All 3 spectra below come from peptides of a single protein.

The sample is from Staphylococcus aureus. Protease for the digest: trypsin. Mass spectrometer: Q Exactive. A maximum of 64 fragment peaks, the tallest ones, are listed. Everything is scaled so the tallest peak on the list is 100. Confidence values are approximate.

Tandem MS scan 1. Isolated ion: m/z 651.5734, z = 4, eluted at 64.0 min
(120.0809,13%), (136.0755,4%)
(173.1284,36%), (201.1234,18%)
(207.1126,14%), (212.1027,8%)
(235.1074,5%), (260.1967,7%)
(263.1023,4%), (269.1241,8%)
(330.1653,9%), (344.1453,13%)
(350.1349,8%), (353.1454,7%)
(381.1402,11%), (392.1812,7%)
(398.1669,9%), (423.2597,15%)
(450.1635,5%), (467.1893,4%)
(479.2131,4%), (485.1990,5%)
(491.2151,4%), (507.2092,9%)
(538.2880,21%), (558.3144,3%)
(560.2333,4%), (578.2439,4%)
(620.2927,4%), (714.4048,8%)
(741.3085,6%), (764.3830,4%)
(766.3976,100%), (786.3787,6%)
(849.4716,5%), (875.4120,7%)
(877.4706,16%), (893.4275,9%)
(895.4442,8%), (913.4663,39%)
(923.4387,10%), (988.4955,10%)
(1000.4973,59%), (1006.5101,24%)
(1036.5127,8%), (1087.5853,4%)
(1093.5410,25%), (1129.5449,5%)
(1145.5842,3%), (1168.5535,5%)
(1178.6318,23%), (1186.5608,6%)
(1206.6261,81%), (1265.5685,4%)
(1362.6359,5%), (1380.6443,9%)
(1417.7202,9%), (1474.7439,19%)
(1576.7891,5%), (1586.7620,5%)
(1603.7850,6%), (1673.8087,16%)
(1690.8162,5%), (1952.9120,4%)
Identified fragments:
  260.1967 y2 +IK
  423.2597 y3 +Y
  538.2880 y4 +D
  766.3976 y6 +DL
  913.4663 y7 +F
  1000.4973 y8 +S
  1129.5449 y9 +E
  1186.5608 y10 +G
  201.1234 b2 +SL
  330.1653 b3 +E
  786.3787 b7
  923.4387 b8 +H
  1036.5127 b9 +L
  1093.5410 b10 +G
  1206.6261 b11 +L
  1417.7202 b13 +PN
  1474.7439 b14 +G
  1603.7850 b15 +E
  1690.8162 b16 +S
  1952.9120 b18 +FD
  1168.5535 y10-H2O
  1586.7620 b15-NH3
  173.1284 a2
  895.4442 a8
  1178.6318 a11
  207.1126 int SF-CO
  212.1027 int PN
  235.1074 int SF
  263.1023 int FD
  269.1241 int PNG
  344.1453 int DLD
  350.1349 int EYG
  392.1812 int LDY
  398.1669 int PNGE
  485.1990 int PNGES
  491.2151 int FDLD
  507.2092 int DLDY
  120.0809 Imm-F
  136.0755 Imm-Y
Shortlist: {"SLEYGVHHLGLPNGESFDLDYIK": "confident, 99%"}

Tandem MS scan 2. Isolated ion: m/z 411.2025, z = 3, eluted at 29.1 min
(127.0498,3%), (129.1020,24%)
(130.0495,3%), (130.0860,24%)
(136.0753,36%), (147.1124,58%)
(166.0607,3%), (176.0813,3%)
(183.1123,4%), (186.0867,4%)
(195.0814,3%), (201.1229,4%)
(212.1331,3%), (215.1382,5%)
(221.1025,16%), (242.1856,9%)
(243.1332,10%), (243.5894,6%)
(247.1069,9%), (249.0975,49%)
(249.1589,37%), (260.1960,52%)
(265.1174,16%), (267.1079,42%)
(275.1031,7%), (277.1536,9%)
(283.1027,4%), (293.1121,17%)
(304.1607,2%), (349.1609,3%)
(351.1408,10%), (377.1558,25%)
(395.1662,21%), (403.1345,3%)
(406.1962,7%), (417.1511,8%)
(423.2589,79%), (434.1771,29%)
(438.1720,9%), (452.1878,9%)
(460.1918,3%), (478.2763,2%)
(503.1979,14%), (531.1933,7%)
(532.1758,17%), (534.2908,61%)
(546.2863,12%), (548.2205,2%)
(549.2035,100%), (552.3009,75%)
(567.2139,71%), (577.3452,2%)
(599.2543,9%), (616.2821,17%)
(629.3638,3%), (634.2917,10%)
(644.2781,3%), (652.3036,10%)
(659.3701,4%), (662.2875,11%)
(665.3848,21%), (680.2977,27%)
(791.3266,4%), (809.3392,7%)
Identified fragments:
  147.1124 y1 +K
  260.1960 y2 +L
  423.2589 y3 +Y
  212.1331 y3++
  552.3009 y4 +E
  665.3848 y5 +L
  267.1079 b2 +EH
  395.1662 b3 +Q
  452.1878 b4 +G
  567.2139 b5 +D
  680.2977 b6 +L
  809.3392 b7 +E
  129.1020 y1-H2O
  130.0860 y1-NH3
  242.1856 y2-H2O
  534.2908 y4-H2O
  249.0975 b2-H2O
  377.1558 b3-H2O
  434.1771 b4-H2O
  549.2035 b5-H2O
  275.1031 b5-H2O++
  662.2875 b6-H2O
  791.3266 b7-H2O
  652.3036 a6
  186.0867 int QG
  215.1382 int LE-CO
  243.1332 int LE
  249.1589 int YL-CO
  265.1174 int EY-CO
  277.1536 int YL
  293.1121 int EY
  406.1962 int LEY
  438.1720 int HQGD
  136.0753 Imm-Y
Shortlist: {"EHQGDLEYLK": "confident, 99%"}

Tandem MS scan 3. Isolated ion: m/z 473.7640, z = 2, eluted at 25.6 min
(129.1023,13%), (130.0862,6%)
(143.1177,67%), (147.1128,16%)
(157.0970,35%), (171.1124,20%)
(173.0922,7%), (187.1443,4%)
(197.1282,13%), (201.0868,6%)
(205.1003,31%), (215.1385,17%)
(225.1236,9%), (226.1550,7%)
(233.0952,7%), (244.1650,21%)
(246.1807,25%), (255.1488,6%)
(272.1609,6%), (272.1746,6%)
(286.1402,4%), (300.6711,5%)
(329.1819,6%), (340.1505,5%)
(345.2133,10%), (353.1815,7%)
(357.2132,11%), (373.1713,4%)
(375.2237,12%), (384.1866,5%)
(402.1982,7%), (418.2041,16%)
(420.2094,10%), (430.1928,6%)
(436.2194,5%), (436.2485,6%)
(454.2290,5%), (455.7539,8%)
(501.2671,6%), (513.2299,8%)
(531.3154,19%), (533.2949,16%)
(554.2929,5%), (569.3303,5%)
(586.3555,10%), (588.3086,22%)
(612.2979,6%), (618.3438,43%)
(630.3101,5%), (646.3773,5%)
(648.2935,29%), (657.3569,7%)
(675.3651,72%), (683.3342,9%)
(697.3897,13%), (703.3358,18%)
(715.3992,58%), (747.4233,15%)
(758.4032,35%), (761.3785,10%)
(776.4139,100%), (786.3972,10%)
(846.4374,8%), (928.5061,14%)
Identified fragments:
  147.1128 y1 +K
  246.1807 y2 +V
  375.2237 y3 +E
  531.3154 y5 +GV
  618.3438 y6 +S
  675.3651 y7 +G
  776.4139 y8 +T
  171.1124 b2 +GL
  272.1609 b3 +T
  329.1819 b4 +G
  129.1023 y1-H2O
  130.0862 y1-NH3
  357.2132 y3-H2O
  300.6711 y6-H2O++
  657.3569 y7-H2O
  758.4032 y8-H2O
  436.2485 y9-H2O++
  554.2929 b7-H2O
  683.3342 b8-H2O
  143.1177 a2
  244.1650 a3
  157.0970 int GV
  187.1443 int LT-CO
  197.1282 int LT-H2O
  215.1385 int LT
  286.1402 int GVE
  373.1713 int SGVE
Shortlist: {"GLTGSGVEVK": "confident, 99%"}

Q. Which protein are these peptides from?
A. Carbamoyl phosphate synthase large chain (carB, P63739).

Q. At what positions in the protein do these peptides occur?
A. SLEYGVHHLGLPNGESFDLDYIK (399-421), EHQGDLEYLK (474-483), GLTGSGVEVK (924-933).

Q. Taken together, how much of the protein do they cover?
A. 43 of 1057 residues, which is 4%.